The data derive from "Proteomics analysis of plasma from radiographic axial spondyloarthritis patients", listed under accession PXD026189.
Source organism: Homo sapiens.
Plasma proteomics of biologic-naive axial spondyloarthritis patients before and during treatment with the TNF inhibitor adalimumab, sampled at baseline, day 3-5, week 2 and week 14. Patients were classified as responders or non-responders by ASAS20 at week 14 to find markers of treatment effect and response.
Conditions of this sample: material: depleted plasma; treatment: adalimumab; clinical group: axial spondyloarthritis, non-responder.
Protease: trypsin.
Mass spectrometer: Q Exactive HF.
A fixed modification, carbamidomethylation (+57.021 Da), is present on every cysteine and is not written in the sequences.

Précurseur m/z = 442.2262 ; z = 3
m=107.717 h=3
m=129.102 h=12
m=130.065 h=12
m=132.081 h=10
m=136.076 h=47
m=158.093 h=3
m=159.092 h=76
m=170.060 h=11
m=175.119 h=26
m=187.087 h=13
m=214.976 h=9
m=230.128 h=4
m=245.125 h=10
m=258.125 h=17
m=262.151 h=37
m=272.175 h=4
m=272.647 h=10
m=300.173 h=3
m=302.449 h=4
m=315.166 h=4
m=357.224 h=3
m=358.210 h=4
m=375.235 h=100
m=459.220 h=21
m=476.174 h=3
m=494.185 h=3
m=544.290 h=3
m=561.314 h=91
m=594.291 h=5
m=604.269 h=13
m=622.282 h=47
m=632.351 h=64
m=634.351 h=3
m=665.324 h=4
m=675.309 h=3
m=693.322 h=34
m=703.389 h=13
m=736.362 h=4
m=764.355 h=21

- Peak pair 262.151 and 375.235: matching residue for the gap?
  Peak-to-peak difference 113.084; matches leucine or isoleucine (L/I), residue mass 113.084.

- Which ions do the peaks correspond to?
  375.235 → y3
561.314 → y4
159.092 → imm W
632.351 → y5
622.282 → b6
136.076 → imm Y
262.151 → y2
693.322 → b7
175.119 → y1
764.355 → b8
459.220 → b5
258.125 → internal-AW
703.389 → y6
604.269 → b6-H2O
245.125 → y2-NH3
272.647 → y4-NH3 2+
594.291 → a6
665.324 → a7
230.128 → internal-AW-CO
358.210 → y3-NH3
736.362 → a8
315.166 → b3
675.309 → b7-H2O
158.093 → y1-NH3
357.224 → y3-H2O
544.290 → y4-NH3

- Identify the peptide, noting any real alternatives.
  KADGSYAAWLSR
Conf.: 0.99